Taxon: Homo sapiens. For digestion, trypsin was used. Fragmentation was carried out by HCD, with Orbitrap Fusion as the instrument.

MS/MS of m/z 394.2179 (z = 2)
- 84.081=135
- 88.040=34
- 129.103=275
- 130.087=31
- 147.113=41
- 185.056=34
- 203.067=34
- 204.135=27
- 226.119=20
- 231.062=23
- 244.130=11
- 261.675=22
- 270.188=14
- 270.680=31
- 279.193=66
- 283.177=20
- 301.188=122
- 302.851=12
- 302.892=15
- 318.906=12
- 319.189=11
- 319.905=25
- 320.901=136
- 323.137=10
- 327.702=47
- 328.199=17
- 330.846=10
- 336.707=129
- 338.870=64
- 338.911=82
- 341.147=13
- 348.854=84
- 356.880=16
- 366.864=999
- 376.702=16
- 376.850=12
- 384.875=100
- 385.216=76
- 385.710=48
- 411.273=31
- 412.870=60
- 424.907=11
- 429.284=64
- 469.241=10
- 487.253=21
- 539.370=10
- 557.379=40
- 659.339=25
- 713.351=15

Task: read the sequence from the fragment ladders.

The uncharged mass of the precursor at m/z 394.2179 (2+) is 786.421 Da.

y series from the C-terminal end, starting value H2O + H+ (19.018):
y1 147.113: +128.095 = K
y2 204.135: +57.022 = G
y3 301.188: +97.053 = P
y4 429.284: +128.096 = K
y5 557.379: +128.095 = K
Remainder from the last y ion to MH+: 230.05 = a gap consistent with D + D

b ladder (N-terminus first), start = proton (1.007):
b2 231.062: +230.055 = a gap consistent with D + D
b4 487.253: +256.191 = a gap consistent with K + K
MH+ minus water minus the last b ion: 282.16 = a gap (residues unknown)

Together the steps give {230.055}KKPGK, with each open stretch written as its mass.

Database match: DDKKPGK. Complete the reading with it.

230.055: DD, 230.054 by calculation
The whole peptide comes to 786.424 Da, against 786.421 measured.

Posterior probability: 0.99
Fragment annotation: 84.081 imm. K-NH3, 88.040 a1, 129.103 y1-H2O, 130.087 y1-NH3, 147.113 y1, 203.067 a2, 204.135 y2, 231.062 b2, 244.130 b4^2, 270.680 y5-NH3^2, 279.193 y5^2, 283.177 y3-H2O, 301.188 y3, 327.702 y6-H2O^2, 336.707 y6^2, 341.147 b3-H2O, 385.216 precursor-H2O^2, 385.710 precursor-NH3^2, 411.273 y4-H2O, 429.284 y4, 469.241 b4-H2O, 487.253 b4, 557.379 y5